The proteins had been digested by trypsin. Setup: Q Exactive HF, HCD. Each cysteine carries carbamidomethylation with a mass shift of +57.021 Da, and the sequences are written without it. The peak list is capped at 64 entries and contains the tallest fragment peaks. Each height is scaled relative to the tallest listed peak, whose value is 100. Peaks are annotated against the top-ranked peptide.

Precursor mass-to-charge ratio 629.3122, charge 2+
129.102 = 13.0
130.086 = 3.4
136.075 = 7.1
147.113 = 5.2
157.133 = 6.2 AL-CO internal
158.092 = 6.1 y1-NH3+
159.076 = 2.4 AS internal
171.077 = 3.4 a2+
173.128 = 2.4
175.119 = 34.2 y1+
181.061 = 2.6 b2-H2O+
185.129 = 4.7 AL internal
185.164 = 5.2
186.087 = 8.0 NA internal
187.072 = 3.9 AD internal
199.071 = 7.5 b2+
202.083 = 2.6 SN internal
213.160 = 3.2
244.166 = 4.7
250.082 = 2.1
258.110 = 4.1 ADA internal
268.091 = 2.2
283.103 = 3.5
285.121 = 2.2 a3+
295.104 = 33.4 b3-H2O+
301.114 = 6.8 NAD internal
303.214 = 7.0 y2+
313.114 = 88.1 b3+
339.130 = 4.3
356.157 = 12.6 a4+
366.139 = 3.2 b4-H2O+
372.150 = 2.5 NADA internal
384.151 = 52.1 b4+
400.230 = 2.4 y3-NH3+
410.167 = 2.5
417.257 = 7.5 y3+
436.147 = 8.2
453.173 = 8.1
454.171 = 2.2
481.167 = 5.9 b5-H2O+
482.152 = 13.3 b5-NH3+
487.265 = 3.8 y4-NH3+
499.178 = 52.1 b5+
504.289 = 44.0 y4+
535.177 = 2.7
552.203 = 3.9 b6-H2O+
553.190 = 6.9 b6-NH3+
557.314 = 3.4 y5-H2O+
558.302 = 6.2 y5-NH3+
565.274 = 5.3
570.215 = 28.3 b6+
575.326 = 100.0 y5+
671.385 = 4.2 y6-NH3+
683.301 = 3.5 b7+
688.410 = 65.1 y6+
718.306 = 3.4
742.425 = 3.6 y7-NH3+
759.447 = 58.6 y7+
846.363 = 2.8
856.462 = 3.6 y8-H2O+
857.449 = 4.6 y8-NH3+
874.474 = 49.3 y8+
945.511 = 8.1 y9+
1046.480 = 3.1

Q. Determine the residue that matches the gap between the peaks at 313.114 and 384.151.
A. The separation is 71.037, consistent with alanine (A) at residue mass 71.037.

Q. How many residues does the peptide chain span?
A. Its length is 12 residues.

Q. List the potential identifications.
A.
1) [Gln->pyro-Glu]-QSNADALASNKR [0.99]

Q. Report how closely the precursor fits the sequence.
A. The m/z should be 629.3127 in theory, so the error is -0.9 ppm.

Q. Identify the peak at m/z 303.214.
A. The peak at m/z 303.214 is assigned to y2+, which represents the last 2 residues (KR), charge 1+.